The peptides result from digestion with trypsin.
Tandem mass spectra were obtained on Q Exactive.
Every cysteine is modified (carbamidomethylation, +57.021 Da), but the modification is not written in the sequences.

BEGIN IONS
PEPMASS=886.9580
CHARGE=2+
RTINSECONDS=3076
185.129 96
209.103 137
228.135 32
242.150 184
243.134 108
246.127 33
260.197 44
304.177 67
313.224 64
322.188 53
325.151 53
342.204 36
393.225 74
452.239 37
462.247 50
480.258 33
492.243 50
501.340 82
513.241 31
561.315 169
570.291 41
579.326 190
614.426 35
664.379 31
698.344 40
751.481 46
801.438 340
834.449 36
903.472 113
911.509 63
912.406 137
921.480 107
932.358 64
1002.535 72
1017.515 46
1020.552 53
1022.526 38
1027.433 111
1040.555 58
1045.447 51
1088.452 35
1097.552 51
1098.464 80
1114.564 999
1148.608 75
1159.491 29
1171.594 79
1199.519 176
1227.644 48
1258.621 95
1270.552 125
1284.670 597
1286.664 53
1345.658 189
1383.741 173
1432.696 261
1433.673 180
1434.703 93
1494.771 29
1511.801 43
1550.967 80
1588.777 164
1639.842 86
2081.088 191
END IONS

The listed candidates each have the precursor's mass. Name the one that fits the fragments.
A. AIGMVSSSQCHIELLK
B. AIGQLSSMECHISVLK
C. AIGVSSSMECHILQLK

The answer is C, AIGVSSSMECHILQLK.

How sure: very high, 99%
Peak annotations: {"y12": 1432.696, "y11": 1345.658, "b3": 242.150, "y14": 1588.777, "b2": 185.129, "y10": 1258.621, "y4": 501.340, "y9": 1171.594, "y7": 911.509, "y8": 1040.555, "y6": 751.481, "y2": 260.197, "y5": 614.426, "b11": 1159.491}
Likely co-fragmented peptide: HALASVPSASVQQVGLPTDHTFQIR (3+), giving b2 209.103, b3 322.188, b4 393.225, b5 480.258, b6 579.326, y5 664.379, y6 801.438, b9 834.449, b10 921.480, y8 1017.515, b11 1020.552, y9 1114.564, b12 1148.608, y10 1227.644, y11 1284.670, y12 1383.741, y13 1511.801, y19 2081.088